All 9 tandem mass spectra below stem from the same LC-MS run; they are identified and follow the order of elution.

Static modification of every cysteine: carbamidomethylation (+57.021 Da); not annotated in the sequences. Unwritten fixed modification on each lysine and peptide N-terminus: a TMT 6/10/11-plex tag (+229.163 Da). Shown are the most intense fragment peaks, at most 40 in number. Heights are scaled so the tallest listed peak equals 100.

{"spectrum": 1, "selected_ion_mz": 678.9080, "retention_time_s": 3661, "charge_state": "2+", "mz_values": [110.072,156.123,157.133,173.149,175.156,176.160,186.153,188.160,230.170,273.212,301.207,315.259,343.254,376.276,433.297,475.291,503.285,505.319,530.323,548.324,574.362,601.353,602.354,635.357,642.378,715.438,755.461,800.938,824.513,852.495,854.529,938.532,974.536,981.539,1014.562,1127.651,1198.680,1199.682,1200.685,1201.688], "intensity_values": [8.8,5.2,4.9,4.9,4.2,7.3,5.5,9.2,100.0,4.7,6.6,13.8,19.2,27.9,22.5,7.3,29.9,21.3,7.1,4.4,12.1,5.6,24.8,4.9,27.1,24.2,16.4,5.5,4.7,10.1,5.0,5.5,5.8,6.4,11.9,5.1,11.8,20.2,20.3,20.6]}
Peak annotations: 110.07 is H immonium, 230.17 is whole tag, 315.26 is a(1), 343.25 is b(1), 376.28 is y(1), 475.29 is a(2), 503.29 is b(2), 505.32 is y(2), 574.36 is a(3), 602.35 is b(3), 642.38 is y(3), 715.44 is b(4), 755.46 is y(4), 852.50 is b(5), 854.53 is y(5), 981.54 is b(6), 1014.56 is y(6)
Possible sequences:
#1 LCVLHEK, high, 99%

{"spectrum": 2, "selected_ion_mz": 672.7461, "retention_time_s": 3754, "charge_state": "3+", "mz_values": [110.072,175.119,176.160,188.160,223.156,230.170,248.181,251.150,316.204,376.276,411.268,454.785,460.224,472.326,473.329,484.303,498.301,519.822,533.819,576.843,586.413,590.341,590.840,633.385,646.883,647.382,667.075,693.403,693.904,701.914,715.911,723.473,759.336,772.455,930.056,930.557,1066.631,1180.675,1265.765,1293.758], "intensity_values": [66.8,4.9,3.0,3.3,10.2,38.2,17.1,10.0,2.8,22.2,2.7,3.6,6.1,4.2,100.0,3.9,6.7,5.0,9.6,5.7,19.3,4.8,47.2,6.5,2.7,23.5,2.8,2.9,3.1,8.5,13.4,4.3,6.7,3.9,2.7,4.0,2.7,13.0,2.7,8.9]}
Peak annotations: 110.07 is H immonium, 223.16 is internal-LH-CO, 230.17 is whole tag, 251.15 is internal-LH, 376.28 is y(1), 411.27 is b(3)++, 454.79 is b(4)++, 473.33 is y(2), 498.30 is b(5)++, 533.82 is b(6)++, 586.41 is y(3), 590.84 is b(7)++, 647.38 is b(8)++, 667.08 is precursor-NH3+++, 715.91 is b(9)++, 723.47 is y(4), 772.46 is b(10)++, 1066.63 is b(6), 1180.68 is b(7), 1265.77 is a(8), 1293.76 is b(8)
Possible sequences:
#1 KYASSANLHLPK, high, 99%

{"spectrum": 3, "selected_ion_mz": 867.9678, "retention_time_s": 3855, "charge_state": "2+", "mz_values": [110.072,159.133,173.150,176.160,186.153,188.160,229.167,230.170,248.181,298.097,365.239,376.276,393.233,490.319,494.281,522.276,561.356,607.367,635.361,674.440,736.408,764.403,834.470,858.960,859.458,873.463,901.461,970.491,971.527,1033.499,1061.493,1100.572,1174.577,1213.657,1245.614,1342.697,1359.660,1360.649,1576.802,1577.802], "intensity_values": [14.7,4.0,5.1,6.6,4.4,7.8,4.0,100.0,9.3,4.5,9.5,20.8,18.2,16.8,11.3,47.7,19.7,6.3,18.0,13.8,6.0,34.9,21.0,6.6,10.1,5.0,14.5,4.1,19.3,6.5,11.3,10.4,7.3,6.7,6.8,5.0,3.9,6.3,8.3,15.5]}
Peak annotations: 110.07 is H immonium, 230.17 is whole tag, 298.10 is internal-HC, 365.24 is a(1), 376.28 is y(1), 393.23 is b(1), 490.32 is y(2), 494.28 is a(2), 522.28 is b(2), 561.36 is y(3), 607.37 is a(3), 635.36 is b(3), 674.44 is y(4), 736.41 is a(4), 764.40 is b(4), 834.47 is y(5), 858.96 is precursor-H2O++, 859.46 is precursor-NH3++, 873.46 is a(5), 901.46 is b(5), 971.53 is y(6), 1033.50 is a(6), 1061.49 is b(6), 1100.57 is y(7), 1174.58 is b(7), 1213.66 is y(8), 1245.61 is b(8), 1342.70 is y(9), 1359.66 is b(9)
Possible sequences:
#1 YEIEHCLANK, high, 99%

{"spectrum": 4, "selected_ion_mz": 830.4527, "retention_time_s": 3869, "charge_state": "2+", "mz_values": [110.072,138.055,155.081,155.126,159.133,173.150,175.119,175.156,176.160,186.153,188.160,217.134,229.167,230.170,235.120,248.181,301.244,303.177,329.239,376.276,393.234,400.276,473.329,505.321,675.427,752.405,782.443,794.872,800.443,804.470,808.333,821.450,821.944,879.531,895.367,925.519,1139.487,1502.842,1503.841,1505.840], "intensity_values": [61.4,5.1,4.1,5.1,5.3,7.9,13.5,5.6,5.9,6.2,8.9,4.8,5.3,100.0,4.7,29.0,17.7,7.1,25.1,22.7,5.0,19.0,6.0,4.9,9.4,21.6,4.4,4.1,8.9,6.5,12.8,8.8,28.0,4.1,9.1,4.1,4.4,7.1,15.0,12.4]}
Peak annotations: 175.12 is y(1), 230.17 is whole tag, 301.24 is a(1), 303.18 is y(3), 329.24 is b(1), 400.28 is b(2), 821.45 is precursor-H2O++, 821.94 is precursor-NH3++, 925.52 is b(7)
Possible sequences:
#1 VAPLGEEFREGAR, fairly high, 90%

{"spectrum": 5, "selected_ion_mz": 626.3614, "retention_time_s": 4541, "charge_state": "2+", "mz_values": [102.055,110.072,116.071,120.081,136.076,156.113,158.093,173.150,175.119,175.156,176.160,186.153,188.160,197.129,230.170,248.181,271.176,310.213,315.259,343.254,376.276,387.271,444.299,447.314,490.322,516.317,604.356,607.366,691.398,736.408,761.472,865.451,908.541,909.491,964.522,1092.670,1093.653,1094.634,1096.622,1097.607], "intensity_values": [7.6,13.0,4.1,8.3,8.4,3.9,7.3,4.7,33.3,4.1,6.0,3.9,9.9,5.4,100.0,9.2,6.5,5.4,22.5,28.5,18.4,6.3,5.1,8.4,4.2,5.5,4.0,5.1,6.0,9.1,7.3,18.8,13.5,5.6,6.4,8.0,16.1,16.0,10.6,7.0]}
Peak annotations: 102.06 is E immonium, 136.08 is Y immonium, 158.09 is y(1)-NH3, 175.12 is y(1), 230.17 is whole tag, 271.18 is y(2)-NH3, 315.26 is a(1), 343.25 is b(1), 387.27 is y(3), 444.30 is b(2), 516.32 is y(4), 607.37 is b(3), 736.41 is b(4), 865.45 is b(5), 964.52 is b(6)
Possible sequences:
#1 LTYEEVLR, high, 99%

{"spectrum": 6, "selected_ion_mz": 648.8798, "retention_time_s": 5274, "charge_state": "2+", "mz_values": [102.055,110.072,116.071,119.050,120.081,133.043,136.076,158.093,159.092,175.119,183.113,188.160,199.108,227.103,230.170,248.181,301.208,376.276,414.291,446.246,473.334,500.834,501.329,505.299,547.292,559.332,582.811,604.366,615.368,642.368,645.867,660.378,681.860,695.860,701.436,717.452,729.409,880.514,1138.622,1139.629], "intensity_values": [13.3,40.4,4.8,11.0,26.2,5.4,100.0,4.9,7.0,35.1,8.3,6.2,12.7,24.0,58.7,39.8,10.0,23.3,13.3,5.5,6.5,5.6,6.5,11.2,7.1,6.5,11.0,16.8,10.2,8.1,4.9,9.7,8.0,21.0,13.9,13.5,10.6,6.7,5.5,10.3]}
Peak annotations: 102.06 is E immonium, 120.08 is F immonium, 136.08 is Y immonium, 158.09 is y(1)-NH3, 175.12 is y(1), 230.17 is whole tag, 505.30 is b(3), 604.37 is b(4), 717.45 is b(5), 880.51 is b(6)
Possible sequences:
#1 GFAVLYLER, high, 99%

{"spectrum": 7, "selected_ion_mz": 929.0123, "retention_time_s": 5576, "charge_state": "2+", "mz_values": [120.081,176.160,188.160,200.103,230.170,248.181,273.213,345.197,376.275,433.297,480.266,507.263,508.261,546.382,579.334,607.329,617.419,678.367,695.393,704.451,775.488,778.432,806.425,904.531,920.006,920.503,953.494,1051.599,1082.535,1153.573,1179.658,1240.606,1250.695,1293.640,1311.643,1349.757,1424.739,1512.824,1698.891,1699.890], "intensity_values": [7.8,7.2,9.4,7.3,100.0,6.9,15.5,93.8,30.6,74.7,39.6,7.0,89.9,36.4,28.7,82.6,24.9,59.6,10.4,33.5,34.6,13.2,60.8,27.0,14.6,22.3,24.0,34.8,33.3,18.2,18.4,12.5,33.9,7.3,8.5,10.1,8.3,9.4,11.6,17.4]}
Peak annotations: 120.08 is F immonium, 200.10 is internal-AQ, 230.17 is whole tag, 345.20 is b(1), 376.28 is y(1), 433.30 is y(2), 480.27 is a(2), 508.26 is b(2), 546.38 is y(3), 579.33 is a(3), 607.33 is b(3), 617.42 is y(4), 678.37 is b(4), 704.45 is y(5), 775.49 is y(6), 778.43 is a(5), 806.43 is b(5), 904.53 is y(7), 920.01 is precursor-H2O++, 920.50 is precursor-NH3++, 953.49 is b(6), 1051.60 is y(8), 1082.54 is b(7), 1153.57 is b(8), 1179.66 is y(9), 1240.61 is b(9), 1250.70 is y(10), 1293.64 is b(10)-H2O, 1311.64 is b(10), 1349.76 is y(11), 1424.74 is b(11), 1512.82 is y(12)
Possible sequences:
#1 DYVAQFEASALGK, high, 99%

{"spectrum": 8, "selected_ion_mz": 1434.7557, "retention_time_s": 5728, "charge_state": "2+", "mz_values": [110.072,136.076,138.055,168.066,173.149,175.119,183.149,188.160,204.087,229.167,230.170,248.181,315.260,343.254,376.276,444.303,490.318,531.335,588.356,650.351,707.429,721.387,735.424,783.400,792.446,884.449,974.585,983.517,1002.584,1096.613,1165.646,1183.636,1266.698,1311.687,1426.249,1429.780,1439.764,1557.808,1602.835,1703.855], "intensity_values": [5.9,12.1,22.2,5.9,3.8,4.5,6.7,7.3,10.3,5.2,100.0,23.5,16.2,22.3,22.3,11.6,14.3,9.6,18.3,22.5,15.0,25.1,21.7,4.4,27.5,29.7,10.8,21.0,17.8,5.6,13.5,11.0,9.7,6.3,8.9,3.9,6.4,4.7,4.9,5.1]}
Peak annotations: 136.08 is Y immonium, 230.17 is whole tag, 315.26 is a(1), 343.25 is b(1), 376.28 is y(1), 444.30 is b(2), 490.32 is y(2), 531.34 is b(3), 588.36 is b(4), 650.35 is y(3), 707.43 is a(5), 721.39 is y(4), 735.42 is b(5), 792.45 is b(6), 884.45 is y(5), 974.59 is a(8), 983.52 is y(6), 1002.58 is b(8), 1096.61 is y(7), 1165.65 is b(9), 1183.64 is y(8), 1266.70 is b(10), 1311.69 is y(9), 1426.25 is precursor-NH3++, 1439.76 is y(10), 1557.81 is b(12), 1602.84 is y(11), 1703.86 is y(12)
Possible sequences:
#1 ITSGFGPIYTYQQSIVYACNK, high, 99%

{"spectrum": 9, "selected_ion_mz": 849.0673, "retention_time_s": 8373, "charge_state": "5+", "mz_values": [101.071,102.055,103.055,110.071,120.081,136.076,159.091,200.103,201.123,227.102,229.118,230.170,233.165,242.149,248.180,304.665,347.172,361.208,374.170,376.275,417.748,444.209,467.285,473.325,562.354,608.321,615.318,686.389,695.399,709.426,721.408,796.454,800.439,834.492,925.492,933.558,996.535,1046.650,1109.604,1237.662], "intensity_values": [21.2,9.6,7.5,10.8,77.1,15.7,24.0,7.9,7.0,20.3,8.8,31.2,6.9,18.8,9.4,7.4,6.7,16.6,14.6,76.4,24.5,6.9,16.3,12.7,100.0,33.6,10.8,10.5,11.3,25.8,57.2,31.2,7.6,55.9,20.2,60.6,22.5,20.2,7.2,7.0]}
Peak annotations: 101.07 is Q immonium, 102.06 is E immonium, 120.08 is F immonium, 136.08 is Y immonium, 159.09 is W immonium, 200.10 is internal-AQ, 201.12 is internal-TV, 227.10 is internal-PE, 229.12 is internal-VE, 230.17 is whole tag, 242.15 is internal-QL, 347.17 is internal-AQF, 374.17 is internal-PEF, 376.28 is y(1), 444.21 is internal-NTVE, 562.35 is y(2), 608.32 is b(3), 709.43 is y(3), 721.41 is b(4), 796.45 is y(4), 834.49 is b(5), 925.49 is y(5), 933.56 is b(6), 996.54 is y(6), 1046.65 is b(7), 1109.60 is y(7), 1237.66 is y(8)
Possible sequences:
#1 SYQLLVLQNTVEVAQFINNNPEFLQLAESFWK, fairly high, 90%

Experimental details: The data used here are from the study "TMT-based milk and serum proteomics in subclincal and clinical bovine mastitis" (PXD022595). Biological source: Bos taurus. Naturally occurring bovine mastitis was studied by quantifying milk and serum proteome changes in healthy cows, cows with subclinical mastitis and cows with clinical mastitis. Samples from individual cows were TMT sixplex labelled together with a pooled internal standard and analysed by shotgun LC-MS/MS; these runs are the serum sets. Recorded for this sample: material: serum. Digestion protease: trypsin. MS used: Q Exactive.